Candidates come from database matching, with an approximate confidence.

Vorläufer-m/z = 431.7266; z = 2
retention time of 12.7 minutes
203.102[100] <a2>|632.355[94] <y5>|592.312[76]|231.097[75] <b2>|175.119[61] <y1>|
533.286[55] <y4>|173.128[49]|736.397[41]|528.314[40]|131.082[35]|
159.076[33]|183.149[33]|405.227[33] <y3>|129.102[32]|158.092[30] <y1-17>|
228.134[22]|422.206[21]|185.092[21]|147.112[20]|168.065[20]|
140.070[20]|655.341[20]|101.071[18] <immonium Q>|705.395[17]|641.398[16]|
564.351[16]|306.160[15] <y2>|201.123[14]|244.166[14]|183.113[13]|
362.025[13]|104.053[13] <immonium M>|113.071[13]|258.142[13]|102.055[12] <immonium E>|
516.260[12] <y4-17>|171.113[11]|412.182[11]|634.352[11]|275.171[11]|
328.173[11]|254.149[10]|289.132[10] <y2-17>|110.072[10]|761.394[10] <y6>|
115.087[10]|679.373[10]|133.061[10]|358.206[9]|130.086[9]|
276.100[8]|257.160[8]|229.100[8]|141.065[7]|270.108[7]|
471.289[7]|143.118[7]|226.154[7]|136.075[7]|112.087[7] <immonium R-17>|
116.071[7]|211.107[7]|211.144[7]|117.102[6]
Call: TEVQVMR
How sure: 99%
Not ruled out: none close
Modifications: none
Theoretical neutral mass: 861.4378 Da
Error: +0.9 ppm
Intensity explained: 40%
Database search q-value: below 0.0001
Protein match: Uncharacterized protein (CHLRE_17g740261v5, A0A2K3CRP4)
Location: 296-302
Protein's organism: Chlamydomonas reinhardtii
Order taken from the database: none

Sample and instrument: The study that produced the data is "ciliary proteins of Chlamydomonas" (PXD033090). Species: Chlamydomonas reinhardtii. Conditions of this sample: strain: 21gr (CC-1690, mt+); genotype: wild type; material: cilia. The digesting enzyme was trypsin. Spectra were recorded on Q Exactive HF using HCD fragmentation.